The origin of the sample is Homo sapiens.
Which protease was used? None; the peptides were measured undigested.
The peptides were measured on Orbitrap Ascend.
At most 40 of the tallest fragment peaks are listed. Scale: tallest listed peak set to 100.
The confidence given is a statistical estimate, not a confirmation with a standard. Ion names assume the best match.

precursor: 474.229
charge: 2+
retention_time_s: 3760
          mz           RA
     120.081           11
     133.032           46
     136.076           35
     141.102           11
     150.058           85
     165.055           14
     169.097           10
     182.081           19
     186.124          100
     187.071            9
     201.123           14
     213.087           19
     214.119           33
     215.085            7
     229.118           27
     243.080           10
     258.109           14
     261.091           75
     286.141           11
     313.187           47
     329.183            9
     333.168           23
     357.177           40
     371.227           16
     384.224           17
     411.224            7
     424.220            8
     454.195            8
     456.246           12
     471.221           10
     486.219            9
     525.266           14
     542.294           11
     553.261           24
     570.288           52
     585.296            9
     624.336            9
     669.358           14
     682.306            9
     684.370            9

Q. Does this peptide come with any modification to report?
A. No, none.

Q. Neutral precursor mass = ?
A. It is 946.443 Da, since (m/z − 1.00728) × 2 gives that value.

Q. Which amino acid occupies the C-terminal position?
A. M, that is, methionine.

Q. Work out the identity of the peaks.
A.
| m/z | ion |
|---|---|
| 150.058 | y1 +M |
| 214.119 | b2 +NV |
| 313.187 | b3 +V |
| 384.224 | b4 +A |
| 570.288 | b6 +GE |
| 669.358 | b7 +V |
| 261.091 | y2-H2O |
| 424.220 | b5-NH3 |
| 553.261 | b6-NH3 |
| 186.124 | a2 |
| 542.294 | a6 |
| 187.071 | internal-GE |
| 201.123 | internal-EV-CO |
| 229.118 | internal-EV |
| 258.109 | internal-AGE |
| 286.141 | internal-GEV |
| 357.177 | internal-VAGE |

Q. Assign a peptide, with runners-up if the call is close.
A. NVVAGEVEM (confidence 99%)

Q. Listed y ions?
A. y1.

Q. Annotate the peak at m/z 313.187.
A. That peak, m/z 313.187, is b3: the first 3 residues (NVV), charge 1+.

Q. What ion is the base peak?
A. The peak at m/z 186.124 is the ion a2, which here means the first 2 residues (NV), charge 1+, minus CO.